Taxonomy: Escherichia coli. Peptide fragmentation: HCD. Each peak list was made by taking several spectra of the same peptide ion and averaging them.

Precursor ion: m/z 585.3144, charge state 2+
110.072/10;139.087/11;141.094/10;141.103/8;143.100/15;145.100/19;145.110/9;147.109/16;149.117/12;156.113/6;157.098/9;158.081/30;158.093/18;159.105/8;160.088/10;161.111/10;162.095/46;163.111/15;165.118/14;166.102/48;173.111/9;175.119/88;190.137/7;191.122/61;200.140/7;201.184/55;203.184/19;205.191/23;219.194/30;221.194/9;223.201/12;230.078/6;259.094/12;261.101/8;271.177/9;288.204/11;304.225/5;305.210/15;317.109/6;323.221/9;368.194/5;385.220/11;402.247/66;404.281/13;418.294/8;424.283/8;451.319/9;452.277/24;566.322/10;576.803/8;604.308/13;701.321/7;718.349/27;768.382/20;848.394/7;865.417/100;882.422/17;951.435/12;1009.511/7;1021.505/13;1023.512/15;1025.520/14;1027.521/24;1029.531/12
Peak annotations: 158.093 -> y1-NH3, 175.119 -> y1, 271.177 -> y2-NH3, 288.204 -> y2, 305.210 -> tag ion, 317.109 -> internal-NSD, 385.220 -> y3-NH3, 402.247 -> y3, 424.283 -> a1, 452.277 -> b1, 566.322 -> b2, 576.803 -> precursor-NH3^2+, 604.308 -> y5, 701.321 -> y6-NH3, 718.349 -> y6, 768.382 -> b4, 865.417 -> b5-NH3, 882.422 -> b5
Candidate: (itraq8)-FNSDNLR
Match probability: 99%
Alternative assignments: none in contention
Modifications: an iTRAQ 8-plex tag on the N-terminus; Chemical formula: C43[13C]7H80N15[15N]O16; From protein: 7alpha-hydroxysteroid dehydrogenase (hdhA, P0AET8); Protein positions: 2-8; Organism: Escherichia coli